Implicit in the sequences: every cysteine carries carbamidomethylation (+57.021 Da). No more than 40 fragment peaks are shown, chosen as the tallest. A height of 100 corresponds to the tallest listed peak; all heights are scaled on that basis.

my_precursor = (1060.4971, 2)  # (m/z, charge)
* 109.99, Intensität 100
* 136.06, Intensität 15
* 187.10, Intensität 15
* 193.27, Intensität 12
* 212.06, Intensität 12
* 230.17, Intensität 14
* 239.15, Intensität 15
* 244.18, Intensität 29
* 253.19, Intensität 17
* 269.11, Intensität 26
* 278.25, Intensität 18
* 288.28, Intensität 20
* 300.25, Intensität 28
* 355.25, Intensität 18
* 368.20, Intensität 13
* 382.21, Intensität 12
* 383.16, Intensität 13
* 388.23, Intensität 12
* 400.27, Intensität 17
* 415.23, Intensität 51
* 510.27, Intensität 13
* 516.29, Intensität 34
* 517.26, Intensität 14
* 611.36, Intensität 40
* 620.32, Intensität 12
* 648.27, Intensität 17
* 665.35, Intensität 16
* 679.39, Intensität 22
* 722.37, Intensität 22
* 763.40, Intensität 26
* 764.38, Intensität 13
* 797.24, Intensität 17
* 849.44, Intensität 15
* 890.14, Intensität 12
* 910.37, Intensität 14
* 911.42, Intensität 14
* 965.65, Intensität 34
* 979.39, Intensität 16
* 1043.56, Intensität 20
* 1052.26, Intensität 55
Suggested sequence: QTLGQHDFSAGEGLYTHMK, confident, 99%
Modifications: none
Formula: C92H138N26O30S
Calculated mass: 2118.9793 Da
Mass error: +0.2 ppm
Matched intensity: 49%
Backbone bonds with an ion: 8 of 18
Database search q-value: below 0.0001
Precursor neutral mass: 2118.980 Da
Residues the ladder does not order: Q1-T2, L3-G4, Q5-H6, D7-E12, G13-L14, M18-K19
Fragment assignments: imm(H) 109.99, imm(Y) 136.06, b(2)-H2O+ 212.06, b(2)+ 230.17, y(2)+ 278.25, b(4)-H2O+ 382.21, b(4)-NH3+ 383.16, b(4)+ 400.27, y(3)+ 415.23, b(5)-H2O+ 510.27, y(4)+ 516.29, y(4)+ iso1 517.26, b(6)-NH3+ 648.27, b(6)+ 665.35, y(5)+ 679.39, b(7)-NH3+ 763.40, b(7)-NH3+ iso1 764.38, y(7)+ 849.44, b(8)-NH3+ 910.37

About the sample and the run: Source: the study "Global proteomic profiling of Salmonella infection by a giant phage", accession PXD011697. organism=Salmonella phage SPN3US. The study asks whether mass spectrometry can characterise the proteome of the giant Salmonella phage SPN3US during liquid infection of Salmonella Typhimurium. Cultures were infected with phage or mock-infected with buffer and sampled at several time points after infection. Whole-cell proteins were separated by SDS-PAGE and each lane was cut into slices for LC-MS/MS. Recorded for this sample: material: cells; medium: M9CA medium with glucose. Proteins were proteolysed with trypsin. Instrument | Orbitrap Fusion Lumos. Fragment tolerance: 0.5 m/z.